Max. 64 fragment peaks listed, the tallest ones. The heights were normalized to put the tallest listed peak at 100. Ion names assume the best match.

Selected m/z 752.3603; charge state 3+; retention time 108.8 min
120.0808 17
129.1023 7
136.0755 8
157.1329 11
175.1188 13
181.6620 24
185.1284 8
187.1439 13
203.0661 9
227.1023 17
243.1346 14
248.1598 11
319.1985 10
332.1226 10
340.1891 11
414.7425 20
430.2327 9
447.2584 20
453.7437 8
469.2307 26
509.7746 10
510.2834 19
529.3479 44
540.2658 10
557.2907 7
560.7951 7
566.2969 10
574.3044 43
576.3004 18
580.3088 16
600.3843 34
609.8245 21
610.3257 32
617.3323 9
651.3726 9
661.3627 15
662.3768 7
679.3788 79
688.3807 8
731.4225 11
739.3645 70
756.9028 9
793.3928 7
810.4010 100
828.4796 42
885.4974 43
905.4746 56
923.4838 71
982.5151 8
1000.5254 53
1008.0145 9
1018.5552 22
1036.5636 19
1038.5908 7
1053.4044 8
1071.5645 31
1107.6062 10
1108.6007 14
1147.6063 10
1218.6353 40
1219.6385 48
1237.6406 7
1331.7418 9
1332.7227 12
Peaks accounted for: {"175.12": "y1 +R", "529.35": "y5", "600.38": "y6 +A", "731.42": "y7 +M", "828.48": "y8 +P", "414.74": "y8++", "885.50": "y9 +G", "1000.53": "y10 +D", "1071.56": "y11 +A", "203.07": "b2 +DS", "982.52": "y10-H2O", "332.12": "b3-H2O", "1053.40": "b10-H2O", "120.08": "immonium F", "136.08": "immonium Y"}
Best candidate: DSFGEDYGVTIADGPMAGLLAR (confidence 0.90)
Formula: C98H151N25O34S; Calculated mass: 2254.0576 Da; Share of listed intensity explained: 25%; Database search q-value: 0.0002; From protein: Thiol peroxidase (tpx, P9WG35); Residues: 109-130; Residues whose order the peaks leave open: D1-S2, F3-I11, G18-A21
Looks chimeric with: LHTLDVPELEALLAYEQATK [z=3] - y2 248.16, y3 319.20, y4 447.26, y5 576.30, b5 580.31, b6 679.38, y6 739.36, y7 810.40, b8 905.47, y8 923.48, b9 1018.56, y9 1036.56, y10 1107.61, b10 1147.61, b11 1218.64

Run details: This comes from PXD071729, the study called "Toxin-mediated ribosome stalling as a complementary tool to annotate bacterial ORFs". The sample comes from Mycobacterium tuberculosis H37Rv. Proteins were subjected to digestion with trypsin. For these measurements the instrument was Orbitrap Eclipse.